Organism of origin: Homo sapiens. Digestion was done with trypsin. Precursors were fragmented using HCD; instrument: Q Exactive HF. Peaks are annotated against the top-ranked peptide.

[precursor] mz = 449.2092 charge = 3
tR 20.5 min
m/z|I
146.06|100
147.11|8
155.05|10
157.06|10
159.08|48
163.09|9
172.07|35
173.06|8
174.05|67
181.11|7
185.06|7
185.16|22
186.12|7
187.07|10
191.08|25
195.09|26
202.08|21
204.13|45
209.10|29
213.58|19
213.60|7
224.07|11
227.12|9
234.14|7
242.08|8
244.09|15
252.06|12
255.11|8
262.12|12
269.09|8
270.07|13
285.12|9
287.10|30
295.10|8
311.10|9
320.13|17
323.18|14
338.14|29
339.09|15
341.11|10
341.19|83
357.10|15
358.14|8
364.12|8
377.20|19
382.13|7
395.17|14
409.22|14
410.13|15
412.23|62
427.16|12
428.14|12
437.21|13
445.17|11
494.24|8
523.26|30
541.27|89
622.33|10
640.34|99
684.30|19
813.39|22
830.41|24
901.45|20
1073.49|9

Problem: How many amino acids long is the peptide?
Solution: Peptide length = 13 residues.

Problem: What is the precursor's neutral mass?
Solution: Taking the proton mass 1.00728 off the m/z and then multiplying by 3 gives 1344.606 Da.

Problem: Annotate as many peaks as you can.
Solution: 640.34 = y6; 541.27 = y5; 341.19 = y3; 412.23 = y4; 159.08 = b2; 204.13 = y2; 172.07 = int. NG; 523.26 = y5-H2O; 287.10 = int. NGD; 209.10 = int. AH; 338.14 = int. EAH; 195.09 = int. HG; 830.41 = y7; 813.39 = y7-NH3; 202.08 = int. SN; 901.45 = y8; 320.13 = int. EAH-H2O; 244.09 = int. GDA; 323.18 = y3-H2O; 395.17 = int. EAHG; 437.21 = int. VEAH; 262.12 = int. AW(kyn); 427.16 = b5-H2O; 428.14 = b5-NH3; 445.17 = b5; 622.33 = y6-H2O; 187.07 = int. DA; 1073.49 = y10; 147.11 = y1; 173.06 = int. GD; 358.14 = int. NGDA; 255.11 = b3-H2O; 186.12 = y2-H2O; 181.11 = int. AH-CO

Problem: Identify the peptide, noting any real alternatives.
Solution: ASNGDAW(kyn)VEAHGK, probability 90%